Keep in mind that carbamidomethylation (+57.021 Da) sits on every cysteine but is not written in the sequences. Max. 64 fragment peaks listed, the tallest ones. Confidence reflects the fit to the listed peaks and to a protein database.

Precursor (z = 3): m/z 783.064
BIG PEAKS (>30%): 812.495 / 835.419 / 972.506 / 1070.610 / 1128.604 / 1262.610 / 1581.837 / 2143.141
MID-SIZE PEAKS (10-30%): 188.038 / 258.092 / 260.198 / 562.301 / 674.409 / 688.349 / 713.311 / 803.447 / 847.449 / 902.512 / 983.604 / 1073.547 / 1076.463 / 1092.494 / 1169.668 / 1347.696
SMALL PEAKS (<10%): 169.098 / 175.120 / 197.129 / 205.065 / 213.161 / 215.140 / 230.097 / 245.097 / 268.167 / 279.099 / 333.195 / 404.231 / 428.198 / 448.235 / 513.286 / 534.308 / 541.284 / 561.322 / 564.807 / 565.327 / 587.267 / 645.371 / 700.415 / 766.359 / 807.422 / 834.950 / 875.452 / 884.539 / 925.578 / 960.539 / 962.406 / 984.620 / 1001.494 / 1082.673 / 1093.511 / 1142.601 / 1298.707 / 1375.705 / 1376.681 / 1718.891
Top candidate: GM(+15.99)PVDIHPEEGVPAVELILCR - 99%
PTMs: oxidation on M2
Matched intensity: 27%
Bond coverage: 11 of 20
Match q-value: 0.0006
Labelled peaks: y1 (175.12) | y3 (448.24) | y4 (561.32) | y5 (674.41) | y6 (803.45) | y7 (902.51) | y9 (1070.61) | y10 (1169.67) | y14 (1581.84) | y15 (1718.89) | y19 (2143.14) | b2 (205.07) | b7 (766.36) | int(VPA) (268.17) | int(PVDIH) (562.30)

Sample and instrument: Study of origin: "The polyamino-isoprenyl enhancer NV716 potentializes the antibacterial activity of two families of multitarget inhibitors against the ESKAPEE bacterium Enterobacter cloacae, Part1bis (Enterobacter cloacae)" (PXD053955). Species of origin: Enterobacter cloacae. Sample conditions: strain: ATCC 23355; material: cell lysate; extract: streptavidin enrichment of click-labelled proteins. The protease used was trypsin. Run on Q Exactive Plus. Where isotope peaks gave a fragment's charge, it was converted to its singly charged m/z.